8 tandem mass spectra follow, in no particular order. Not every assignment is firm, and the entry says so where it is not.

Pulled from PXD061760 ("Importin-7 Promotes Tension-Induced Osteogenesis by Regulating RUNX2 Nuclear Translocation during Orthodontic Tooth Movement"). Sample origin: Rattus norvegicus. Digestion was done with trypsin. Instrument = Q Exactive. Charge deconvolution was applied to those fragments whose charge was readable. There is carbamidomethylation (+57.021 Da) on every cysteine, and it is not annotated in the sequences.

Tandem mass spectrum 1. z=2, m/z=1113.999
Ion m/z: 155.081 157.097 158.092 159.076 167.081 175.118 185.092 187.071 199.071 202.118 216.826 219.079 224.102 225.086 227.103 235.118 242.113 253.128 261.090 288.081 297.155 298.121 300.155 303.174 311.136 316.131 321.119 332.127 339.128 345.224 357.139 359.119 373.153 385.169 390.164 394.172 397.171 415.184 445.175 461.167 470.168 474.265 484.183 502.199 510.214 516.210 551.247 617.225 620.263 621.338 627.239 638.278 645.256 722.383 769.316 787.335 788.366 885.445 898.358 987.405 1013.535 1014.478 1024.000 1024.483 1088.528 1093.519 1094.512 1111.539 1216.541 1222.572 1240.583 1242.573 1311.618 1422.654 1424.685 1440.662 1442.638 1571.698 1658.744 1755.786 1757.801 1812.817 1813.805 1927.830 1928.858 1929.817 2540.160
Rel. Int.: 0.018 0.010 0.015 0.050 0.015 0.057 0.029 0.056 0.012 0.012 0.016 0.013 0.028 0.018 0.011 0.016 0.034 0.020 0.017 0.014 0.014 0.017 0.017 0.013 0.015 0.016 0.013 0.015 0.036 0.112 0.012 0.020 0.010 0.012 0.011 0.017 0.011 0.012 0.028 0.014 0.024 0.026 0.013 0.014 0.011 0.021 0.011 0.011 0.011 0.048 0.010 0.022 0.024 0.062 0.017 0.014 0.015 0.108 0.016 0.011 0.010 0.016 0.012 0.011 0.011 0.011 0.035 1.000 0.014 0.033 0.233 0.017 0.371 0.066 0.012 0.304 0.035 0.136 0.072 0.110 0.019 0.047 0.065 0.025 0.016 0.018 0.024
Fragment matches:
mz,ion
155.081,int GP
157.097,int PS-CO
158.092,y1-NH3
159.076,a2
167.081,int PS-H2O
175.118,y1
185.092,int PS
187.071,b2
219.079,int SM
224.102,int GPS-H2O
227.103,int EP
242.113,int GPS
261.090,int ME
298.121,int PSM-H2O
300.155,b3
316.131,int PSM
332.127,int MEA
345.224,y3
357.139,int DGPS
373.153,int GPSM
390.164,int PEY
397.171,b4-H2O
415.184,b4
445.175,int PSME
461.167,int MEAE
474.265,y4
516.210,int PSMEA
551.247,b6-H2O
621.338,y5
638.278,b7-H2O
645.256,int PSMEAE
722.383,y6
769.316,b8-H2O
787.335,b8
885.445,y7
898.358,b9-H2O
987.405,b10
1014.478,y8
1093.519,y9-H2O
1094.512,y9-NH3
1111.539,y9
1222.572,y10-H2O
1240.583,y10
1311.618,y11
1422.654,y12-H2O
1440.662,y12
1571.698,y13
1658.744,y14
1755.786,y15
1812.817,y16
1813.805,y16 iso1
1927.830,y17
Hits: {"DALDGPSMEAEPEYTFEGLR": "99%"}
Modified residues: none
Chemical formula: C96H143N23O36S
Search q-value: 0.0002
Stretches of unproven order: D1-A2, G18-L19

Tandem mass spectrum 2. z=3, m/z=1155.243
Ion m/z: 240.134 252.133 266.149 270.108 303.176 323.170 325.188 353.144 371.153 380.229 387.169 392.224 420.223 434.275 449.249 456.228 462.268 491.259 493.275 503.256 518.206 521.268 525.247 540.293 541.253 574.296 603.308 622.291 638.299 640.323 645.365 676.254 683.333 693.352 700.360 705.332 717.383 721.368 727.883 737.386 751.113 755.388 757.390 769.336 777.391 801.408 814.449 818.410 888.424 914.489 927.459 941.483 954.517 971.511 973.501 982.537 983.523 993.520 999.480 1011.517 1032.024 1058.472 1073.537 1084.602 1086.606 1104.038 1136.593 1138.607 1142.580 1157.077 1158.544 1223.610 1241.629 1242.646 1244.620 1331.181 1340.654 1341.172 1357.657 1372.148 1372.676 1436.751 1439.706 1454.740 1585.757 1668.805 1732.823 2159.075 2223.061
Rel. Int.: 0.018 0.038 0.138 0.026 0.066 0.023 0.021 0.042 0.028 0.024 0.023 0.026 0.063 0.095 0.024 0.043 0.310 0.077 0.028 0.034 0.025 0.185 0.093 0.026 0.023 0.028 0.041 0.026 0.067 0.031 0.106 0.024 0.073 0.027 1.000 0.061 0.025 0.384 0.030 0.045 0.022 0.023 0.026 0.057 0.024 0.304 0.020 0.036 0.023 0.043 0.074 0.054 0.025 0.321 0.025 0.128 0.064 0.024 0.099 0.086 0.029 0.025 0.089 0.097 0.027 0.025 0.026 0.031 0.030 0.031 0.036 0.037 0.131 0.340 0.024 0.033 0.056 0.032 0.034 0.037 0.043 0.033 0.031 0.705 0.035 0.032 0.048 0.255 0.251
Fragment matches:
mz,ion
240.134,int PAA
252.133,int PPG
266.149,int PPA
270.108,int PDG
323.170,int APPG
371.153,int PDGT
387.169,int PAAM(+15.99)
420.223,int PAPPG
462.268,int PPAPV
491.259,int PPGPAA
518.206,int PAAM(+15.99)M
521.268,int PPGTPA
525.247,b6
603.308,y5
622.291,b7
683.333,y6-NH3
700.360,y6
721.368,b8
727.883,y14++
801.408,y7
818.410,b9
914.489,y8
971.511,y9
1073.537,b12
1084.602,y10
1223.610,b14-H2O
1241.629,b14
1242.646,y12
1340.654,y13-NH3
1454.740,y14
1732.823,y16
2159.075,y22-CH4SO
2223.061,y22
Hits: {"GAMPPAPVPPGTPAPPGPAAM(+15.99)MPDGTLGLTPPTTER": "65%", "GAMPPAPVPPGTPAPPGPAAMM(+15.99)PDGTLGLTPPTTER": "25%"}
The peaks do not settle the modification site.

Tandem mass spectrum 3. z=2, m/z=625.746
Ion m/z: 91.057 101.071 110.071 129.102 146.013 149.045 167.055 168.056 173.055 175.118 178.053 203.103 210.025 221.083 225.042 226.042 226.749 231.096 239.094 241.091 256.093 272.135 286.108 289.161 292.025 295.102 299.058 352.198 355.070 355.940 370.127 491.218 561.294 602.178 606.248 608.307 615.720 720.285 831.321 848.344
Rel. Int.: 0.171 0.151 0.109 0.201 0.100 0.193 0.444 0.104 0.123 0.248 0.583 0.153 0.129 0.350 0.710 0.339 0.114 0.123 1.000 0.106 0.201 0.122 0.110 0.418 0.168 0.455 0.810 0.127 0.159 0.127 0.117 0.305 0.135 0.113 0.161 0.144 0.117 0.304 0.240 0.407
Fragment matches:
mz,ion
101.071,imm(Q)
173.055,b2
175.118,y1
256.093,b3-H2O
272.135,y2-NH3
289.161,y2
491.218,y4
606.248,y5
720.285,y6
831.321,y7-NH3
848.344,y7
Hits: {"GDTEQNDSDNR": "99%"}
Modified residues: none
Chemical formula: C45H71N17O25
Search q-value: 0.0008
From protein: G3BP stress granule assembly factor 2 (G3bp2, A0ABK0L449)
Stretches of unproven order: G1-D2, T3-E4, S8-D9

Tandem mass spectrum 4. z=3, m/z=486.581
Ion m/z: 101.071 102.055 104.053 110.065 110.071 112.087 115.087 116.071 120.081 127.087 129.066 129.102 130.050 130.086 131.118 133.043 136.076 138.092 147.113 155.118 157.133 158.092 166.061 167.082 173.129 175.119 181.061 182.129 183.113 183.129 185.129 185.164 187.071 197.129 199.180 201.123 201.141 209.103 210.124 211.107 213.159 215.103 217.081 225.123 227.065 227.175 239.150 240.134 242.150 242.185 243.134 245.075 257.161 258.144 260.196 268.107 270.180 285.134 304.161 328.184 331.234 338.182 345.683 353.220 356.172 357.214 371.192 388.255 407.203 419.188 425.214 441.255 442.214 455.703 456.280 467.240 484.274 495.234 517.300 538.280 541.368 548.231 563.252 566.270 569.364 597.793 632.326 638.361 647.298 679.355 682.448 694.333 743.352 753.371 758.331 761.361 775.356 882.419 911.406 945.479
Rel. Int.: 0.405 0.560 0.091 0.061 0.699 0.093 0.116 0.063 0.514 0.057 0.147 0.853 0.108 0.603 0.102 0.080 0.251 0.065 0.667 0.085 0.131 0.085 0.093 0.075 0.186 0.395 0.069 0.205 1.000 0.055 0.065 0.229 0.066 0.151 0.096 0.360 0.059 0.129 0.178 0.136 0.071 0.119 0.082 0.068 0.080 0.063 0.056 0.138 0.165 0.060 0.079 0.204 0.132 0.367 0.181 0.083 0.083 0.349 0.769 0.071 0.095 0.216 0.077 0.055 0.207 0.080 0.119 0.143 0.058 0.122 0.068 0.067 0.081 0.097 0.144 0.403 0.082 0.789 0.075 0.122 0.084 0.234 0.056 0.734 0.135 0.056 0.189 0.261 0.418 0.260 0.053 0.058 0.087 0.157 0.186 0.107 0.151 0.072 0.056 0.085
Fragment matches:
mz,ion
101.071,imm(Q)
102.055,a1
110.071,imm(H)
120.081,imm(F)
129.102,y1-H2O
130.086,y1-NH3
138.092,y2++
147.113,y1
201.123,a2
211.107,b2-H2O
257.161,y2-H2O
258.144,y2-NH3
356.172,int FHA
371.192,int ELQ
388.255,y3
495.234,b4-H2O
517.300,y4
566.270,b5-H2O
632.326,y5
647.298,b11-H2O++
679.355,b6-H2O
743.352,y6-H2O
761.361,y6
945.479,y8
Hits: {"EVFHALEDELQK": "99%"}
Modified residues: none
Chemical formula: C65H100N16O22
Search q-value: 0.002
From protein: Dystonin (Dst, A0A8I5ZQD4)
Stretches of unproven order: E1-H4, A5-L6

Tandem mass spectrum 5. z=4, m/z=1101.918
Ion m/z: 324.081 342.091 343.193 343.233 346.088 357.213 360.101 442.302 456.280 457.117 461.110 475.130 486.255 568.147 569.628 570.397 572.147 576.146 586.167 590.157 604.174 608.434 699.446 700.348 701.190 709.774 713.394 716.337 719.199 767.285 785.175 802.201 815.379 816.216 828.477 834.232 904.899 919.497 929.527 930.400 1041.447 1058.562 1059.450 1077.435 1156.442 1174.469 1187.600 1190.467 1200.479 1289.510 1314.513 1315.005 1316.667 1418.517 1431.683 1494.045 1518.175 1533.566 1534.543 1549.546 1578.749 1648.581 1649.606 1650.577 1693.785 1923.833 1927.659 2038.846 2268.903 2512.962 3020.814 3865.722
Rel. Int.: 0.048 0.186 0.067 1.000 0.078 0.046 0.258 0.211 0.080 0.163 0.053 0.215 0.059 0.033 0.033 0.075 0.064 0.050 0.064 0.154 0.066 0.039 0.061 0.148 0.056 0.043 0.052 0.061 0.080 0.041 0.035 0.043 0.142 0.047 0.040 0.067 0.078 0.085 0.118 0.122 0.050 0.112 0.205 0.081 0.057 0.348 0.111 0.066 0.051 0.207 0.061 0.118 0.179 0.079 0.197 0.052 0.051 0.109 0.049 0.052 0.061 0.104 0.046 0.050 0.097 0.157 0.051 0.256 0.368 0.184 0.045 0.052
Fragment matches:
mz,ion
342.091,int DED-H2O
343.233,y3
346.088,int DDD
357.213,int KLD
360.101,int DED
442.302,y4
456.280,b4
461.110,int DDDD
475.130,int DEDD
486.255,int KLDE
570.397,y5
699.446,y6
700.348,b6
709.774,b12++
716.337,y12++
767.285,b13++
815.379,b7
828.477,y7
904.899,y15++
929.527,y8
930.400,b8
1041.447,b9-H2O
1058.562,y9
1059.450,b9
1077.435,y18++
1156.442,b10-H2O
1174.469,b10
1187.600,y10
1190.467,y20-H2O++
1289.510,b11
1314.513,y22++
1315.005,y22++ iso1
1316.667,y11
1418.517,b12
1431.683,y12
1494.045,y25++
1533.566,b13
1549.546,y26-H2O++
1578.749,y13
1648.581,b14
1693.785,y14
1923.833,y16
2038.846,y17
2268.903,y19
2512.962,y21
Hits: {"VKLDEDDDEDDEDDEDDEDDDDDDFDEEETEEKVPVK": "99%"}
Modified residues: none
Chemical formula: C175H254N40O93
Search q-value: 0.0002
From protein: Nucleophosmin (Npm1, P13084)
Stretches of unproven order: V1-D4, E5-D6, D17-E18, P35-K37

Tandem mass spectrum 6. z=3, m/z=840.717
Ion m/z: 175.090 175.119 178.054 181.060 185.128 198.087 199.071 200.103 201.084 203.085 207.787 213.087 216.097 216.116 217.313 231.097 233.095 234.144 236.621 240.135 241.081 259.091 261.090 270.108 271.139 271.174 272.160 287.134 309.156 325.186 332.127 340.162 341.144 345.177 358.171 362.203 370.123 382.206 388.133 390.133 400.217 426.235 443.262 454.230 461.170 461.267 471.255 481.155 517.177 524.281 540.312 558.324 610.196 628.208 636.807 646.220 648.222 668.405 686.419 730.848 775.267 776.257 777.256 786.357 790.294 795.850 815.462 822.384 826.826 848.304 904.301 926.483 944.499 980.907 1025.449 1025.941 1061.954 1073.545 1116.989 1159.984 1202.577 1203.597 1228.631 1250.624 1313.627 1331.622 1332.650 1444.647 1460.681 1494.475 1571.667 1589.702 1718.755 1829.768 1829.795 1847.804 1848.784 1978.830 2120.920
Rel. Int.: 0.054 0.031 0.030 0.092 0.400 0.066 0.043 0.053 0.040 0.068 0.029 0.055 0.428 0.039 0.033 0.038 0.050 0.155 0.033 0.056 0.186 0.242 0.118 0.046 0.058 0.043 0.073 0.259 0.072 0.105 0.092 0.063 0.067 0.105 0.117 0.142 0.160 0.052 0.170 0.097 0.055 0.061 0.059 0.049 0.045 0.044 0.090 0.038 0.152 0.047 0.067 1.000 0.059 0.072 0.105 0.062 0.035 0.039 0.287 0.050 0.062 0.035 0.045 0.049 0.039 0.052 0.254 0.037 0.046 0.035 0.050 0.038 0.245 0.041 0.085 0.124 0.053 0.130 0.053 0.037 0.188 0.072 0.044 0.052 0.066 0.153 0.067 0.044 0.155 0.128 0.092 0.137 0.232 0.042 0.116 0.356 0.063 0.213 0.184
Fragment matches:
mz,ion
175.090,int AM-CO
185.128,b2
198.087,int SQ-H2O
200.103,int QA
203.085,int AM
216.097,int SQ
231.097,int EE-CO
233.095,int ME-CO
234.144,y2
241.081,int EE-H2O
259.091,int EE
261.090,int ME
271.139,int QAA
272.160,b3
287.134,int SQA
325.186,int PVQ
332.127,int AME
345.177,y3-NH3
358.171,int SQAA
362.203,y3
370.123,int EEE-H2O
382.206,b4-H2O
388.133,int EEE
390.133,int MEE
400.217,b4
443.262,y4-H2O
454.230,b5-NH3
461.170,int AMEE
461.267,y4
471.255,b5
517.177,int EEEE
524.281,b6-H2O
540.312,y5-H2O
558.324,y5
668.405,y6-H2O
686.419,y6
730.848,y12++
786.357,y13-H2O++
815.462,y7
926.483,y8-H2O
944.499,y8
980.907,y16-H2O++
1025.449,y17++
1073.545,y9
1159.984,y20-NH3++
1202.577,y10
1313.627,y11-H2O
1331.622,y11
1460.681,y12
1589.702,y13
1718.755,y14
1829.795,y15-H2O
1847.804,y15
1978.830,y16
2120.920,y18
Hits: {"ALSQAAMEEEEEEEEEKPVQSK": "99%"}
Modified residues: none
Chemical formula: C103H166N26O45S
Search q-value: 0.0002
From protein: Ribosomal RNA processing 12 (Rrp12, M0R3M8)
Stretches of unproven order: A1-L2, S21-K22

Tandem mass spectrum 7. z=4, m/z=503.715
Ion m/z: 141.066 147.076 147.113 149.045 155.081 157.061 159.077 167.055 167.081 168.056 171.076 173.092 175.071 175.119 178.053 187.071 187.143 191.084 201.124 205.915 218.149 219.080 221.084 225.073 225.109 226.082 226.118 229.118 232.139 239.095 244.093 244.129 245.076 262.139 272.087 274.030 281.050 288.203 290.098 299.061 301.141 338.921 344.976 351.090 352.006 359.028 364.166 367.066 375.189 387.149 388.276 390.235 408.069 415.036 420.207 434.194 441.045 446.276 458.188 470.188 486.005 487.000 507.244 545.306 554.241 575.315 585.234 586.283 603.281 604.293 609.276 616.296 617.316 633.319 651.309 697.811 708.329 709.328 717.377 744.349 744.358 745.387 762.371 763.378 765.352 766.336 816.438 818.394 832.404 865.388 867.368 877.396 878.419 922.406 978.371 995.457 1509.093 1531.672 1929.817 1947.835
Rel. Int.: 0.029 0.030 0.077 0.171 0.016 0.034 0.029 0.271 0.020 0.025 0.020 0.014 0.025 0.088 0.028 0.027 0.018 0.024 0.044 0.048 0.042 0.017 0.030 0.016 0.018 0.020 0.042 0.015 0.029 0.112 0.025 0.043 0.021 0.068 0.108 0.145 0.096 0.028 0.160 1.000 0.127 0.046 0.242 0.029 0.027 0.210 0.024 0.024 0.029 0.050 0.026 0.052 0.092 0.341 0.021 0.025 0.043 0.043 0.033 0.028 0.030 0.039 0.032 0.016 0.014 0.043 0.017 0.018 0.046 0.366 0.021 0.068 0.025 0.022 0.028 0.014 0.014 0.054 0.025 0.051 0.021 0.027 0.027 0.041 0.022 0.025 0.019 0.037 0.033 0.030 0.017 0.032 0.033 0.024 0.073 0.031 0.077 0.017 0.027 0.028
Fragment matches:
mz,ion
147.113,y1
155.081,b2-CH4SO
191.084,a2
219.080,b2
244.129,y2-H2O
262.139,y2
390.235,y3
616.296,y5-NH3
633.319,y5
697.811,y11++
744.349,y6-H2O
762.371,y6
766.336,y12++
877.396,y7
1531.672,y12
Hits: {"M(+15.99)ADFHKEEMDEQDKDK": "90%"}
Modified residues: oxidation on M1
Chemical formula: C82H126N22O33S2
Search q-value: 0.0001
Stretches of unproven order: M1-A2, D3-F4, K6-M9, Q12-D13

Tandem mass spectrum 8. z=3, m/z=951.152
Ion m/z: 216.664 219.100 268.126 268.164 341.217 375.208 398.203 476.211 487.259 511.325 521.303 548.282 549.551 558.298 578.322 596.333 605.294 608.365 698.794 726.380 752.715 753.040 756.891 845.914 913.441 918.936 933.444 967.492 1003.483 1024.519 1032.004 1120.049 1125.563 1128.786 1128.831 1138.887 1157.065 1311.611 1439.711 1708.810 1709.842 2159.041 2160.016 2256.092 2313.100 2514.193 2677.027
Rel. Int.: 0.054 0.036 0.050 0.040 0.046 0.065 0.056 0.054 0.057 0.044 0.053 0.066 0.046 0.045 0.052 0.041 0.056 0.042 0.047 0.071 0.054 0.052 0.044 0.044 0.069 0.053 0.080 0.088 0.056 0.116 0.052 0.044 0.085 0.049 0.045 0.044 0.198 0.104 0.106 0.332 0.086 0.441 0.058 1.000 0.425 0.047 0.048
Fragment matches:
mz,ion
268.164,int GPI
398.203,int PGDK
521.303,b6-H2O
558.298,y6
578.322,b7-H2O
596.333,b7
726.380,y8
845.914,y19-H2O++
918.936,y21++
967.492,y11
1024.519,y12
1120.049,y26-NH3++
1125.563,y13
1157.065,y27++
1311.611,y15
1439.711,y16
1708.810,y19
1709.842,b20-NH3
2159.041,y25
2256.092,y26
2313.100,y27
Hits: {"GLTGPIGPPGPAGAPGDKGETGPSGPAGPTGAR": "90%"}
Modified residues: none
Chemical formula: C122H195N37O42
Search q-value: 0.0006
From protein: Collagen alpha-1(I) chain (Col1a1, P02454)
Stretches of unproven order: G1-I6, P9-A12, G13-A14, P15-D17, G19-E20, P23-G25, P26-A27, G28-R33